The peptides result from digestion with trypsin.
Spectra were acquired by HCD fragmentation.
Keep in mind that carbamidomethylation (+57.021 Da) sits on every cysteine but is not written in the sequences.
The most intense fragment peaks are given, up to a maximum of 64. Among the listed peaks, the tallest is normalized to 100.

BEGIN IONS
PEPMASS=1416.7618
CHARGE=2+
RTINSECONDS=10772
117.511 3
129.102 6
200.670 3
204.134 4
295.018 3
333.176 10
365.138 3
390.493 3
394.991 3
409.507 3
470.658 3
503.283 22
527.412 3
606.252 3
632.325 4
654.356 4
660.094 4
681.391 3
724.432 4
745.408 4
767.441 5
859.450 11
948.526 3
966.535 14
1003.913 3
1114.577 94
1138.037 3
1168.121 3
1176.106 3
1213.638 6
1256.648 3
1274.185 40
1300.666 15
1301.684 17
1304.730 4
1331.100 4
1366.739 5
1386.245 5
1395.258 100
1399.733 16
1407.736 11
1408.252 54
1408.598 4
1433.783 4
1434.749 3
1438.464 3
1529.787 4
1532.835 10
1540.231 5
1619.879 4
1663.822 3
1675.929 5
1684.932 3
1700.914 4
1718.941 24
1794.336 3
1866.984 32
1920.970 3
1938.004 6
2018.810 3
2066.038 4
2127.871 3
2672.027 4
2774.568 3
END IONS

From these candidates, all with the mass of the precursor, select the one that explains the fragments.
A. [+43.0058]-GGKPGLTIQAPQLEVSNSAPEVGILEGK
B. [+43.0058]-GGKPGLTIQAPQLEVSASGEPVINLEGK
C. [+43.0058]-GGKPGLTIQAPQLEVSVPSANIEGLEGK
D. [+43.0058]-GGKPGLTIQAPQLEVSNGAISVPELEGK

Answer: C

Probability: 99%
Peaks accounted for: 204.13 [y2], 333.18 [y3], 503.28 [y5], 632.33 [y6], 745.41 [y7], 859.45 [y8], 1114.58 [y11], 1213.64 [y12], 1300.67 [y13], 1399.73 [y14], 1866.98 [y18], 1938.00 [y19], 1274.19 [y25²⁺], 1366.74 [y27²⁺], 654.36 [b7], 767.44 [b8], 966.54 [b10], 1304.73 [b13], 1433.78 [b14], 1532.84 [b15], 1619.88 [b16], 1718.94 [b17], 129.10 [y1-H2O], 1920.97 [y19-NH3], 948.53 [b10-H2O], 1700.91 [b17-H2O], 1408.25 [precursor-NH3²⁺]